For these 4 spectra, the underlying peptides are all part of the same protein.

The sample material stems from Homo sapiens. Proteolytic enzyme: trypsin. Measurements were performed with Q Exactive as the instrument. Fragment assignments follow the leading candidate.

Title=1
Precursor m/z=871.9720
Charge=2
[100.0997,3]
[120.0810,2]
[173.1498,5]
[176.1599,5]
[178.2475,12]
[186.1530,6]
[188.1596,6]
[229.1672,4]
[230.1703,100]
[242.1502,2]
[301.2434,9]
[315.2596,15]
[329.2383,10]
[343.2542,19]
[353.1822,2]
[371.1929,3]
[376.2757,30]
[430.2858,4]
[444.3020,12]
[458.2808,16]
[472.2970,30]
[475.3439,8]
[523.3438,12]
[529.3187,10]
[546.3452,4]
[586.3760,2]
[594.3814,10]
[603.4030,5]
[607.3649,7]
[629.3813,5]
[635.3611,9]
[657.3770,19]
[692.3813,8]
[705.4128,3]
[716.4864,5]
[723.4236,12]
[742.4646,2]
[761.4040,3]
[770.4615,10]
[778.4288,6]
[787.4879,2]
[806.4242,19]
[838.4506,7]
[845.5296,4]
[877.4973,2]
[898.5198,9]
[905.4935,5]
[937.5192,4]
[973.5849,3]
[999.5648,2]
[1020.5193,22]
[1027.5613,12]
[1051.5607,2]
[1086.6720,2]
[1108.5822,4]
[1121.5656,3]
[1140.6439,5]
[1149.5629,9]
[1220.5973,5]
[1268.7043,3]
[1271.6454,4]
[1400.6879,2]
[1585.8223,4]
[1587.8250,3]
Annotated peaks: 376.2757 -> y1 | 523.3438 -> y2 | 594.3814 -> y3 | 723.4236 -> y4 | 838.4506 -> y5 | 937.5192 -> y6 | 1051.5607 -> y7 | 1108.5822 -> y8 | 1271.6454 -> y9 | 1400.6879 -> y10 | 343.2542 -> b1 | 472.2970 -> b2 | 635.3611 -> b3 | 692.3813 -> b4 | 806.4242 -> b5 | 905.4935 -> b6 | 1020.5193 -> b7 | 1149.5629 -> b8 | 1220.5973 -> b9 | 705.4128 -> y4-H2O | 315.2596 -> a1 | 444.3020 -> a2 | 607.3649 -> a3 | 778.4288 -> a5 | 877.4973 -> a6 | 1121.5656 -> a8 | 120.0810 -> Imm-F | 230.1703 -> cleaved tag
Interpretation: [+229.1629]-LEYGNVDEAFK[+229.1629] (0.99)

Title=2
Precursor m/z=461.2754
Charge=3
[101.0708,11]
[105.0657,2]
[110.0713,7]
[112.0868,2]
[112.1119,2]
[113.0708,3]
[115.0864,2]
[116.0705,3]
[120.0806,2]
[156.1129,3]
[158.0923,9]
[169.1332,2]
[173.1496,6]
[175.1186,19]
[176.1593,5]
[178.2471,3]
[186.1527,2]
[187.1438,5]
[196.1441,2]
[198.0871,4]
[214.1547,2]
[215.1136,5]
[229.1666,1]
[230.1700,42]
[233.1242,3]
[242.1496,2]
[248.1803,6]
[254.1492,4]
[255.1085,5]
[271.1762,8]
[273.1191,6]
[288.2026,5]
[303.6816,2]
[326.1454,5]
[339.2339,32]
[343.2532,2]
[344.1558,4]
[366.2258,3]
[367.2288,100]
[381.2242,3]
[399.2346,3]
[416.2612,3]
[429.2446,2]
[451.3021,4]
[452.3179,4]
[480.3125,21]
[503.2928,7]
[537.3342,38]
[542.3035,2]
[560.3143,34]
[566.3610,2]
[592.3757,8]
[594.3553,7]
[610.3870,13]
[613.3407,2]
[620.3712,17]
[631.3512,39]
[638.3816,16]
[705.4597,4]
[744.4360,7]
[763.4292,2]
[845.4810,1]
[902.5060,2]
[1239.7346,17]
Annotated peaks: 175.1186 -> y1 | 288.2026 -> y2 | 416.2612 -> y3 | 503.2928 -> y4 | 560.3143 -> y5 | 631.3512 -> y6 | 744.4360 -> y7 | 845.4810 -> y8 | 902.5060 -> y9 | 367.2288 -> b1 | 480.3125 -> b2 | 537.3342 -> b3 | 638.3816 -> b4 | 158.0923 -> y1-NH3 | 271.1762 -> y2-NH3 | 399.2346 -> y3-NH3 | 542.3035 -> y5-H2O | 613.3407 -> y6-H2O | 620.3712 -> b4-H2O | 339.2339 -> a1 | 452.3179 -> a2 | 610.3870 -> a4 | 214.1547 -> QI-CO internal | 242.1496 -> QI internal | 255.1085 -> GSQ-H2O internal | 273.1191 -> GSQ internal | 344.1558 -> AGSQ internal | 101.0708 -> Imm-Q | 110.0713 -> Imm-H | 112.0868 -> Imm-R-NH3 | 230.1700 -> cleaved tag
Interpretation: [+229.1629]-HLGTLAGSQIR (0.99)

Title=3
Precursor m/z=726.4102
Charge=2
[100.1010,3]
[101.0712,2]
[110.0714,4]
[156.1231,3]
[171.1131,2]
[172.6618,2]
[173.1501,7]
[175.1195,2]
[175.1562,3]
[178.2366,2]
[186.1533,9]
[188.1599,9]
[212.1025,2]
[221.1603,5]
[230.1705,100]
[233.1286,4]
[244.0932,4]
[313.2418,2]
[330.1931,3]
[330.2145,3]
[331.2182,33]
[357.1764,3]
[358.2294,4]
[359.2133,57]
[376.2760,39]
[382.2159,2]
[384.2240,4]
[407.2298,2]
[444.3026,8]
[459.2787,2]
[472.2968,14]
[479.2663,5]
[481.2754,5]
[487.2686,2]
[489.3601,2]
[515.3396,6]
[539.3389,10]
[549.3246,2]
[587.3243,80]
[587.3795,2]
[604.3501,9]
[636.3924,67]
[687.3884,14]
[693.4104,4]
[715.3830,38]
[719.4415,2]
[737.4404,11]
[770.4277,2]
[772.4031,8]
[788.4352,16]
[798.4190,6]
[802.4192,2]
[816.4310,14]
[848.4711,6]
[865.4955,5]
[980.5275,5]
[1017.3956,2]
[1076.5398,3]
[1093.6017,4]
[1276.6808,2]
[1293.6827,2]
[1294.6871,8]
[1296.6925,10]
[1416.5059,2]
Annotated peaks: 376.2760 -> y1 | 539.3389 -> y2 | 636.3924 -> y3 | 737.4404 -> y4 | 865.4955 -> y5 | 980.5275 -> y6 | 1093.6017 -> y7 | 359.2133 -> b1 | 472.2968 -> b2 | 587.3243 -> b3 | 715.3830 -> b4 | 816.4310 -> b5 | 1076.5398 -> b7 | 848.4711 -> y5-NH3 | 798.4190 -> b5-H2O | 331.2182 -> a1 | 444.3026 -> a2 | 687.3884 -> a4 | 788.4352 -> a5 | 244.0932 -> DQ internal | 357.1764 -> IDQ internal | 101.0712 -> Imm-Q | 230.1705 -> cleaved tag
Interpretation: [+229.1629]-EIDQTPYK[+229.1629] (0.99)

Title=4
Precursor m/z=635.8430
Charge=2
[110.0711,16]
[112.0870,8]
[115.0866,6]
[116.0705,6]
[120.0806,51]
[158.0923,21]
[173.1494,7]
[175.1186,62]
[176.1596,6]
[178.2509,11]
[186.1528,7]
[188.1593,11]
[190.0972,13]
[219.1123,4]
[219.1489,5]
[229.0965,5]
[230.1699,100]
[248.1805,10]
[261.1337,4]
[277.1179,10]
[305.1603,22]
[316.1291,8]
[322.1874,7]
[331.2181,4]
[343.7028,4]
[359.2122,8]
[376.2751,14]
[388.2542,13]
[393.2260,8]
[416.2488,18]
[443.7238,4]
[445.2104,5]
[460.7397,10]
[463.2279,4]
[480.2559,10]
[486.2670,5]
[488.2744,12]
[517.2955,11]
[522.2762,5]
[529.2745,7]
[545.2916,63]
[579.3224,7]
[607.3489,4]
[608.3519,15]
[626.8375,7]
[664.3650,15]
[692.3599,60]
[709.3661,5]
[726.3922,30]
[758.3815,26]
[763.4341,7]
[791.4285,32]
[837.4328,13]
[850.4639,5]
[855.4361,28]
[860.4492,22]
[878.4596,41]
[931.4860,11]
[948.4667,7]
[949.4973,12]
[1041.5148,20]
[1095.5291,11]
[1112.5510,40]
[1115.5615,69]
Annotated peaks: 175.1186 -> y1 | 322.1874 -> y2 | 393.2260 -> y3 | 480.2559 -> y4 | 579.3224 -> y5 | 726.3922 -> y6 | 855.4361 -> y7 | 416.2488 -> b1 | 545.2916 -> b2 | 692.3599 -> b3 | 791.4285 -> b4 | 878.4596 -> b5 | 949.4973 -> b6 | 158.0923 -> y1-NH3 | 305.1603 -> y2-NH3 | 463.2279 -> y4-NH3 | 709.3661 -> y6-NH3 | 837.4328 -> y7-H2O | 860.4492 -> b5-H2O | 931.4860 -> b6-H2O | 388.2542 -> a1 | 517.2955 -> a2 | 664.3650 -> a3 | 763.4341 -> a4 | 850.4639 -> a5 | 626.8375 -> prec-H2O^2 | 219.1123 -> AF internal | 277.1179 -> EF internal | 112.0870 -> Imm-R-NH3 | 120.0806 -> Imm-F | 230.1699 -> cleaved tag
Interpretation: [+229.1629]-WEFVSAFR (0.99)

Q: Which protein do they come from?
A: Aldehyde oxidase (AOX1, Q06278).

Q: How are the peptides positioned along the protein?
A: HLGTLAGSQIR (340-350), WEFVSAFR (422-429), LEYGNVDEAFK (723-733), EIDQTPYK (958-965).

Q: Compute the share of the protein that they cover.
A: A total of 38 of 1338 residues (3%).